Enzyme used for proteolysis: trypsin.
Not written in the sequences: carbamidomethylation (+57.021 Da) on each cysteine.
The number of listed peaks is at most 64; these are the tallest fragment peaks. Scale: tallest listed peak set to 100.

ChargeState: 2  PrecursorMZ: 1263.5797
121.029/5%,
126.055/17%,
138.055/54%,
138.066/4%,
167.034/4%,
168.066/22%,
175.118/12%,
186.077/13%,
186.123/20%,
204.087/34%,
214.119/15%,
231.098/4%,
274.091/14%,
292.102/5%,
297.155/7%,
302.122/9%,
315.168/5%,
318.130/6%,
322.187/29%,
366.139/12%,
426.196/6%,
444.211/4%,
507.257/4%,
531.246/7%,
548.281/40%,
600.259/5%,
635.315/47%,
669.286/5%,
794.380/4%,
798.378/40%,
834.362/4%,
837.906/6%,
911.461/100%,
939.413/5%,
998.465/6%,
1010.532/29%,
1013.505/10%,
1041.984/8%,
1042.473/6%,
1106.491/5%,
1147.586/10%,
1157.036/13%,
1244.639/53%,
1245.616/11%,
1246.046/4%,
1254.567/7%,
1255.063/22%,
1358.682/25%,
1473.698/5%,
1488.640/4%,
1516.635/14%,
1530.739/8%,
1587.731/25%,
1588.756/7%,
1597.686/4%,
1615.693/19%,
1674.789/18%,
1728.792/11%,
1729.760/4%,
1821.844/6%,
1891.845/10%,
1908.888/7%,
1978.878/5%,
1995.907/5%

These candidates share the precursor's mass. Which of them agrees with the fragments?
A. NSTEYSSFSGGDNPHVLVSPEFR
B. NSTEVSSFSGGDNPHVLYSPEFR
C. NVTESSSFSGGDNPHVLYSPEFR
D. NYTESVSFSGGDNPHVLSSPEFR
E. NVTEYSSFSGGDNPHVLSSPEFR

Candidate C: NVTESSSFSGGDNPHVLYSPEFR.

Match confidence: secure
Peak labels: y1 (175.118), a2 (186.123), b2 (214.119), TE internal (231.098), b3-H2O (297.155), b3 (315.168), TES internal (318.130), y2 (322.187), b4-H2O (426.196), b4 (444.211), b5 (531.246), y4 (548.281), b6-H2O (600.259), y5 (635.315), y14++ (794.380), y6 (798.378), b8-H2O (834.362), y15++ (837.906), y7 (911.461), b9 (939.413), y18++ (998.465), y8 (1010.532), y19++ (1041.984), y20++ (1106.491), y9 (1147.586), y21++ (1157.036), y10 (1244.639), precursor-H2O++ (1254.567), precursor-NH3++ (1255.063), y11 (1358.682), y12 (1473.698), a15 (1488.640), b15 (1516.635), y13 (1530.739), y14 (1587.731), b16-H2O (1597.686), b16 (1615.693), y15 (1674.789), b17 (1728.792), y16 (1821.844), b18 (1891.845), y17 (1908.888), b19 (1978.878), y18 (1995.907)